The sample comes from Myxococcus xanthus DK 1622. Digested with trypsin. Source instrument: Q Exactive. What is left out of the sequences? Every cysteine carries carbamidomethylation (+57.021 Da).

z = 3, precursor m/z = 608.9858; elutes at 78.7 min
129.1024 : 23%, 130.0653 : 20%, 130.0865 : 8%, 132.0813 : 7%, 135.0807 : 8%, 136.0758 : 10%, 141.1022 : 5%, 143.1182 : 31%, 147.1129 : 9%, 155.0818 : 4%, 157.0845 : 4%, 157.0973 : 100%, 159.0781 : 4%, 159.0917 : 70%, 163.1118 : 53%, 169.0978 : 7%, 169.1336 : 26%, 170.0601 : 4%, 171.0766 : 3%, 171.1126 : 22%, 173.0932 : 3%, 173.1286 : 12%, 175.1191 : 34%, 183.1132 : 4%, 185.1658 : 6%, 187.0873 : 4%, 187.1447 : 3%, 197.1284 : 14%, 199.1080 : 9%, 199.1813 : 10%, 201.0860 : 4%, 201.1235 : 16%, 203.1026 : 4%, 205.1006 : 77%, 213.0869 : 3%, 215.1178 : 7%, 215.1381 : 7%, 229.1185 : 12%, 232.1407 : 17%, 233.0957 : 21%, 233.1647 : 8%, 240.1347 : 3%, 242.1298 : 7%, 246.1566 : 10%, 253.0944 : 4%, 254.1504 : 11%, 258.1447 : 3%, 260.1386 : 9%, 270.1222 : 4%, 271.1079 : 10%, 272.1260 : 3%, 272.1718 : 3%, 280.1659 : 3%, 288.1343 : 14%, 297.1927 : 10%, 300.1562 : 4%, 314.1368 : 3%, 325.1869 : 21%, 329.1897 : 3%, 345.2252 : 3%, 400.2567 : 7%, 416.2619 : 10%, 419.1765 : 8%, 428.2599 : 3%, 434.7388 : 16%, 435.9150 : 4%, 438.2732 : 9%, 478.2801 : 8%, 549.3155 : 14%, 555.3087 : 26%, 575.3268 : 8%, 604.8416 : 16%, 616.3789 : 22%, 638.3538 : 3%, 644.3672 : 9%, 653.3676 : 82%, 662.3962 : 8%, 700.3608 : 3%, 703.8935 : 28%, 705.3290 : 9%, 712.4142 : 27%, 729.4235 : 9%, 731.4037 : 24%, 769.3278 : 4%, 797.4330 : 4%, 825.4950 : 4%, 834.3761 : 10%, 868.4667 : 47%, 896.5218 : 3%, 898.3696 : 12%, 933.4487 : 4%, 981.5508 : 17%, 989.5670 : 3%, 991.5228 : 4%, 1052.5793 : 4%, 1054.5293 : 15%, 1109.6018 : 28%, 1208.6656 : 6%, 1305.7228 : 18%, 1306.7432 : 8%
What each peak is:
ion	m/z
y1 +R	175.1191
y2 +G	232.1407
y3 +L	345.2252
y4 +A	416.2619
y6 +TV	616.3789
y7 +D	731.4037
y8 +H	868.4667
y8(2+)	434.7388
y9 +L	981.5508
y10 +A	1052.5793
y11 +G	1109.6018
y11(2+)	555.3087
y12 +V	1208.6656
y12(2+)	604.8416
y13 +P	1305.7228
y13(2+)	653.3676
y14(2+) +T	703.8935
b2 +TM	233.0957
b3 +W	419.1765
y2-17	215.1178
y13-18(2+)	644.3672
a2	205.1006
int(VG-28)	129.1024
int(VA-28)	143.1182
int(VG)	157.0973
int(PV-28)	169.1336
int(VA)	171.1126
int(TV-28)	173.1286
int(TV-18)	183.1132
int(PV)	197.1284
int(TP)	199.1080
int(TV)	201.1235
int(HD)	253.0944
int(PVG)	254.1504
int(WT-28)	260.1386
int(WT-18)	270.1222
int(WT)	288.1343
int(PVGA)	325.1869
int(PVGAL)	438.2732
int(PVGALH)	575.3268
imm. W	159.0917
Candidate: TMWTPVGALHDTVALGR
Match probability: 99%
Error: +0.2 ppm | Bonds covered: 14 of 16 | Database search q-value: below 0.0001 | Source protein: Spermine/spermidine synthase family protein (MXAN_5122, Q1D247) | Neutral mass: 1823.936 Da | Residues the ladder does not order: T1-M2, T12-V13